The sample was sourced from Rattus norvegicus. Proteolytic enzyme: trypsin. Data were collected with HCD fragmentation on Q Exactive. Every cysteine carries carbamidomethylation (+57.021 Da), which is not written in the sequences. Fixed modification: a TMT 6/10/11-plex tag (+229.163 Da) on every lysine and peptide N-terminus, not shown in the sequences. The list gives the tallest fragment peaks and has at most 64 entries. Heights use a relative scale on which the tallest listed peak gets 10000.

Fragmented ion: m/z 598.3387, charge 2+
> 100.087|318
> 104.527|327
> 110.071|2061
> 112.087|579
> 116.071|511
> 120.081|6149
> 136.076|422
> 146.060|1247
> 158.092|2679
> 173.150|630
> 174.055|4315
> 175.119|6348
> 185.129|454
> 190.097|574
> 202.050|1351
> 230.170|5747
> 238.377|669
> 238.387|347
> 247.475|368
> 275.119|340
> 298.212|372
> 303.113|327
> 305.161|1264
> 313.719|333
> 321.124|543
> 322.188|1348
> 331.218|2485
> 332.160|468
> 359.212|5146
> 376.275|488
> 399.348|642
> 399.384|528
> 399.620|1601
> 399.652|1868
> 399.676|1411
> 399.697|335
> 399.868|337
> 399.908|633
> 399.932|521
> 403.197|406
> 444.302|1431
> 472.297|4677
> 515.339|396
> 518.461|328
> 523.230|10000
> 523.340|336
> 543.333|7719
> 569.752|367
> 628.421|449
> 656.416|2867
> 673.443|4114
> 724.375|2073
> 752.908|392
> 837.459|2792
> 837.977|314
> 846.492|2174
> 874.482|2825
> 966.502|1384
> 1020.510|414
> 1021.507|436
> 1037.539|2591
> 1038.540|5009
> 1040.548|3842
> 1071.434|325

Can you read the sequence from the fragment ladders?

The precursor's neutral mass is 1194.663 Da, given m/z 598.3387 and charge 2+.

y ladder, read from the C-terminal end, beginning with water plus a proton (19.018):
y1 175.119: +156.101 = R
y2 322.188: +147.069 = F
y 724.375: +402.187 = a gap, not read here
y 837.459: +113.084 = L/I
How far from the last y ion to MH+? 358.21 = E with the terminal +229.16

We read the b series from the N-terminus, starting from a proton (1.007):
b1 359.212: +358.205 = E with the terminal +229.16
b2 472.297: +113.085 = L/I
b3 543.333: +71.036 = A
b4 656.416: +113.083 = L/I
b 874.482: +218.066 = a gap (could be A + M(+15.99), or M + S, in either order)
How far from the last b ion to MH+ minus water? 303.18 = a gap (could be F + R, in either order)

From these steps alone: ELAL(218.066 Da)FR. L is written for L/I.

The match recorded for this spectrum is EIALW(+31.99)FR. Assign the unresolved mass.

218.066 = W(+31.99) (calculated 218.069)
The peptide's calculated mass is 1194.660 Da.

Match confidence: highly likely, 90%
Interpreted peaks:
112.087,imm. R-NH3
120.081,imm. F
158.092,y(1)-NH3
175.119,y(1)
185.129,int(IA)
230.170,whole tag
298.212,int(IAL)
305.161,y(2)-NH3
322.188,y(2)
331.218,a(1)
332.160,int(LW(+31.99))
359.212,b(1)
403.197,int(ALW(+31.99))
444.302,a(2)
472.297,b(2)
515.339,a(3)
523.230,y(3)-NH3
543.333,b(3)
628.421,a(4)
656.416,b(4)
724.375,y(5)
837.459,y(6)
846.492,a(5)
874.482,b(5)